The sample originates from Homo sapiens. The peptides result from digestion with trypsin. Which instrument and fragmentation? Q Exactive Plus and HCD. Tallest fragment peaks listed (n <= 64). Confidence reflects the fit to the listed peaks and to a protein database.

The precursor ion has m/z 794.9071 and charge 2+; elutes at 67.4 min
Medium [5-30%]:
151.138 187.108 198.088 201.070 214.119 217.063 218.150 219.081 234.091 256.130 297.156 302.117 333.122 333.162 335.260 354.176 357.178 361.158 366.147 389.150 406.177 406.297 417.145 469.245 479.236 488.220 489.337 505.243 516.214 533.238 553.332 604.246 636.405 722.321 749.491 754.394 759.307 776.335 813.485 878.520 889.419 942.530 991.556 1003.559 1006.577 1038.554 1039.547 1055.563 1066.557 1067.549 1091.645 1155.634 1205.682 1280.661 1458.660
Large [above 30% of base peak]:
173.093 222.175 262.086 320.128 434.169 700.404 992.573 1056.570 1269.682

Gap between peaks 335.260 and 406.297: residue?
Gap of 71.037 observed, consistent with residue mass 71.037 for alanine (A).

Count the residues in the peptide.
The peptide has 14 residues.

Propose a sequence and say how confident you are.
TSMNVNEIFM[Oxidation]AIAK[Label:2H(4)]
Estimated confidence: firm, 99%
Other candidates: -

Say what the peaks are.
1056.570: y9; 992.573: y9-CH4SO; 700.404: y6; 222.175: y2; 1269.682: y11; 434.169: b4; 320.128: b3; 533.238: b5; 813.485: y7; 942.530: y8; 151.138: y1; 636.405: y6-CH4SO; 1155.634: y10; 406.297: y4; 1205.682: y11-CH4SO; 516.214: b5-NH3; 553.332: y5; 335.260: y3; 1091.645: y10-CH4SO; 505.243: a5; 219.081: internal-SM; 417.145: b4-NH3; 749.491: y7-CH4SO; 479.236: internal-IFM[Oxidation]A; 366.147: internal-FM[Oxidation]A; 406.177: a4; 201.070: internal-SM-H2O; 1039.547: y9-NH3; 489.337: y5-CH4SO; 214.119: internal-NV; 357.178: internal-NEI; 1038.554: y9-H2O; 302.117: b3-H2O; 333.122: internal-SMN

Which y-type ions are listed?
y1, y2, y3, y4, y5, y6, y7, y8, y9, y10 and y11.

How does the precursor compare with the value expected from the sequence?
Against the calculated m/z of 794.9042, the error is +3.6 ppm.

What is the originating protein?
Ras-related protein Rab-5A (RAB5A, P20339), residues 166 to 179.

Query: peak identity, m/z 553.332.
Peak m/z 553.332 -> y5: the last 5 residues (MAIAK), charge 1+.